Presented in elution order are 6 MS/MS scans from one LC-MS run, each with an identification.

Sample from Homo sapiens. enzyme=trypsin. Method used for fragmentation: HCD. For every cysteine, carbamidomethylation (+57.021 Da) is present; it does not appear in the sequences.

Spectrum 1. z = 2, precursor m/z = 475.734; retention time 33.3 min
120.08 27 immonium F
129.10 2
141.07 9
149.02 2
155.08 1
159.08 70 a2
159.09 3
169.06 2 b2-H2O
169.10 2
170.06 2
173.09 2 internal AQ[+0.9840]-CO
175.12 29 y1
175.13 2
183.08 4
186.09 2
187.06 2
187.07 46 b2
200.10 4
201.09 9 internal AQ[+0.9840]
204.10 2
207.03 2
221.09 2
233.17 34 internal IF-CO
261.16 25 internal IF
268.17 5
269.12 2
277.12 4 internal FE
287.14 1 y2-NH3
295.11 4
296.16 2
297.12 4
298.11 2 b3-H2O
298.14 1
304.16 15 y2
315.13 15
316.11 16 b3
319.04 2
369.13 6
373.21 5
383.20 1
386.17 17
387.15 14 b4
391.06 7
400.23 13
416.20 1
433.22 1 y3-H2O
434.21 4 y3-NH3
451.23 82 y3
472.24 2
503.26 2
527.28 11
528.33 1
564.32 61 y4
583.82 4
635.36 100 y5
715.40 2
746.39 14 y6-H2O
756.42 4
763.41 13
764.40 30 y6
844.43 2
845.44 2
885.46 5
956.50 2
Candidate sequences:
  DAQ[+0.9840]AIFER | 0.90
  DAQAIFER picked at isotope +1 | 0.10
Deamidation and a 13C precursor both add about 1 Da.
PTMs: deamidation on Q3
Share of listed intensity explained: 77%
Bonds covered: 6 of 7
From protein: E3 ubiquitin-protein ligase RNF113A (RNF113A, O15541)
Protein positions: 129-136

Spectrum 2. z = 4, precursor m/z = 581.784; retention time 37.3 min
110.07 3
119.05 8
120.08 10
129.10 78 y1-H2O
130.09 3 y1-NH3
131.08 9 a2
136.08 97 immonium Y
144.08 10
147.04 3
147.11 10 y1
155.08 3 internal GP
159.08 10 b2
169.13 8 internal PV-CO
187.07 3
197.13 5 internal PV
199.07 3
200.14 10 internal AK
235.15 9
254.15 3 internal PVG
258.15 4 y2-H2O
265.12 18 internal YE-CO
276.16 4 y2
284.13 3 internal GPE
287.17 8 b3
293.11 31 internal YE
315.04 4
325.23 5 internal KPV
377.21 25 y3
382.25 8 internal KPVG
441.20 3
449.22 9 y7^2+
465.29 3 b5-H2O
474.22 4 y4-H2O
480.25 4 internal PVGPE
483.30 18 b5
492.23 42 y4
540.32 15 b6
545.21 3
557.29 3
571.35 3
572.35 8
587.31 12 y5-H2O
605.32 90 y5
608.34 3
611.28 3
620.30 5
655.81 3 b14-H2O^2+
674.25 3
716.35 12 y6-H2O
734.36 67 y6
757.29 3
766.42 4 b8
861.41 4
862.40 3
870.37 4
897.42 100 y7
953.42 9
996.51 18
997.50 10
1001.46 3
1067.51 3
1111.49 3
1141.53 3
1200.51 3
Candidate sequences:
  SAKPVGPEDM[+15.9949]GATAVYELDTEK | 0.99
PTMs: oxidation on M10
Share of listed intensity explained: 83%
Bonds covered: 12 of 21
From protein: E3 ubiquitin-protein ligase RNF113A (RNF113A, O15541)
Protein positions: 105-126

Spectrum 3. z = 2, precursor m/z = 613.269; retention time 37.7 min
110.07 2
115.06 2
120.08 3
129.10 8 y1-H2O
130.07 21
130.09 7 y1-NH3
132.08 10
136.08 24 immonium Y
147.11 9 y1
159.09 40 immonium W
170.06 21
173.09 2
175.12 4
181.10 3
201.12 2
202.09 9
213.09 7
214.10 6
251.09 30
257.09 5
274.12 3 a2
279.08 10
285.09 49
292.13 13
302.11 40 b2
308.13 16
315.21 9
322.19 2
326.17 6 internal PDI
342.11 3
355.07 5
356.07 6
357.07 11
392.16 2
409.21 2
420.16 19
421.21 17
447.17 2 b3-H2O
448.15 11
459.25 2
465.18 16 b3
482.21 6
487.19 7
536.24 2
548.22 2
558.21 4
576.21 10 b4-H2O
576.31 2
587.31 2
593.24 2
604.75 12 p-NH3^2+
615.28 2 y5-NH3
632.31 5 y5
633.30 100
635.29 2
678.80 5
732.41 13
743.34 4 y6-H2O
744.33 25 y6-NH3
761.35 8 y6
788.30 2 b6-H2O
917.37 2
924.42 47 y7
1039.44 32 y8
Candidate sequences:
  WDYQ[+0.9840]PDICK | 0.99
PTMs: deamidation on Q4
Share of listed intensity explained: 40%
Bonds covered: 5 of 8

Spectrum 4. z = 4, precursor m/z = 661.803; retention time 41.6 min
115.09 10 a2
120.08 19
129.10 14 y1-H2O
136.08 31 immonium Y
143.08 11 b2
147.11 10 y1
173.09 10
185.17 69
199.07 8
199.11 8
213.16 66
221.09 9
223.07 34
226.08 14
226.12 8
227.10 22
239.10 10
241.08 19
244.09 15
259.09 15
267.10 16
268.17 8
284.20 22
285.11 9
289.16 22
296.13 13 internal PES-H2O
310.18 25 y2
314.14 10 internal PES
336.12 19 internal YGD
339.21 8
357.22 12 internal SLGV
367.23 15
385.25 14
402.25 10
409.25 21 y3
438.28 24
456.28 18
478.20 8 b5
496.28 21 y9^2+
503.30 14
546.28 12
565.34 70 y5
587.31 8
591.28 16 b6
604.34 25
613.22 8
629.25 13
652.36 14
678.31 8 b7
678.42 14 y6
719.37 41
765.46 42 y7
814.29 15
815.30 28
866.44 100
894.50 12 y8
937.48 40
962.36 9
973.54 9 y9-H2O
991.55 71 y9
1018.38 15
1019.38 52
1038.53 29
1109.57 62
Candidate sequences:
  AAYGDLSSEEEEENEPESLGVVYK | 0.99
PTMs: none
Share of listed intensity explained: 31%
Bonds covered: 12 of 23
From protein: E3 ubiquitin-protein ligase RNF113A (RNF113A, O15541)
Protein positions: 78-101

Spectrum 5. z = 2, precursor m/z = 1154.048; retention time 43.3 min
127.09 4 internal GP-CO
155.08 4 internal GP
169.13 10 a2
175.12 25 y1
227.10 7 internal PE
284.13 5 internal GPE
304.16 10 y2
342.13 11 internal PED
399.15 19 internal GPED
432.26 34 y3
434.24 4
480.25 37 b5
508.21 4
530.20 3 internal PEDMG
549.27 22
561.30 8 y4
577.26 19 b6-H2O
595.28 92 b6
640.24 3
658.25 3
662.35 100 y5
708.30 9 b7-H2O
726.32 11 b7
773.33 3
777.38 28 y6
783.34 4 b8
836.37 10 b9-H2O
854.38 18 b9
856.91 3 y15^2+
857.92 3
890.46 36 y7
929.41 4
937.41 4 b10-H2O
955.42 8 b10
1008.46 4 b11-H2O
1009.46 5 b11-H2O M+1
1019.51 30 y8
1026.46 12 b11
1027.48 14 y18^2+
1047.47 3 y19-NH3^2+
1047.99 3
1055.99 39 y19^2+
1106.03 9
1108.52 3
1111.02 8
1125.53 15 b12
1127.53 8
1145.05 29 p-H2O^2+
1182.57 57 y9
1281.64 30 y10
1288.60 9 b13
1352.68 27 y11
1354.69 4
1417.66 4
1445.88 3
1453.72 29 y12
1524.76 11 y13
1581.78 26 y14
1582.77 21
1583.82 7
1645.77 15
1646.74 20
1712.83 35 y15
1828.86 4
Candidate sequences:
  PVGPEDMGATAVYELDTEKER | 0.99
PTMs: none
Share of listed intensity explained: 85%
Bonds covered: 18 of 20
From protein: E3 ubiquitin-protein ligase RNF113A (RNF113A, O15541)
Protein positions: 108-128

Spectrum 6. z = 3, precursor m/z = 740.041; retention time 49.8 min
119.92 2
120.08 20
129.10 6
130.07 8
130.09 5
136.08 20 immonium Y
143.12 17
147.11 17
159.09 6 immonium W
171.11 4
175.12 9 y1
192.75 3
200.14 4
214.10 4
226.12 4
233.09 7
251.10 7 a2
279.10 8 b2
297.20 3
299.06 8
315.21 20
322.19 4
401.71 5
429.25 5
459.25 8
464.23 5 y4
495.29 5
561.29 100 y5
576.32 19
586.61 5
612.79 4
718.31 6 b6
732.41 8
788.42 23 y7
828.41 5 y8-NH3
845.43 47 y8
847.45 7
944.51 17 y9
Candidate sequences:
  YDPDLNKWEIVGNLPSAMR | 0.90
PTMs: none
Share of listed intensity explained: 55%
Bonds covered: 8 of 18
From protein: Kelch-like protein 23 (KLHL23, Q8NBE8)
Protein positions: 530-548